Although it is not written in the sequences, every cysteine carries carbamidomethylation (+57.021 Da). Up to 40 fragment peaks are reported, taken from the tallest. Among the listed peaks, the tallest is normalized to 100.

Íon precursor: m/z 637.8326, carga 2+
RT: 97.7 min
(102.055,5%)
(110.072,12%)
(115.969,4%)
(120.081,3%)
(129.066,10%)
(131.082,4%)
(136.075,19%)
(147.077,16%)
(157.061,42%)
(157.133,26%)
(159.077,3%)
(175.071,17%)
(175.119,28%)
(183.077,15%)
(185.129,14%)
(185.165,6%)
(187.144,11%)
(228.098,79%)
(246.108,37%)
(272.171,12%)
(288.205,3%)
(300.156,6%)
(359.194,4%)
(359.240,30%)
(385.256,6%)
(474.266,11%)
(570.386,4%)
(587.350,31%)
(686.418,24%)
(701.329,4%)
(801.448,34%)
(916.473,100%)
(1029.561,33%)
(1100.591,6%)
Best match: SSALDDVLDAIR
ID confidence: confident, 99%
Other contenders: n/a
Calculated mass: 1273.6514 Da
Precursor error: -0.6 ppm
Share of listed intensity explained: 83%
Bond coverage: 10 of 11
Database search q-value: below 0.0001
Neutral mass: 1273.651 Da
Order not shown by the fragments: none
Assigned peaks: y1 175.12, y2 288.21, y3 359.24, y4 474.27, y5 587.35, y6 686.42, y7 801.45, y8 916.47, y9 1029.56, y10 1100.59, b2 175.07, b3 246.11, b4 359.19, b2-H2O 157.06, b3-H2O 228.10, a2 147.08, int(SA-CO) 131.08, int(AL-CO) 157.13, int(SA) 159.08, int(AL) 185.13, int(ALD) 300.16

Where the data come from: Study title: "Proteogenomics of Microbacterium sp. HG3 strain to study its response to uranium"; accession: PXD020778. The material is from Microbacterium sp. Proteins were separated by SDS-PAGE, gel bands were excised and digested with trypsin, and peptides were analysed by nanoLC-MS/MS with a 180-min gradient on a Q Exactive HF. The sample: strain: HG3. The peptides come from proteins digested with trypsin. Instrument | Q Exactive HF.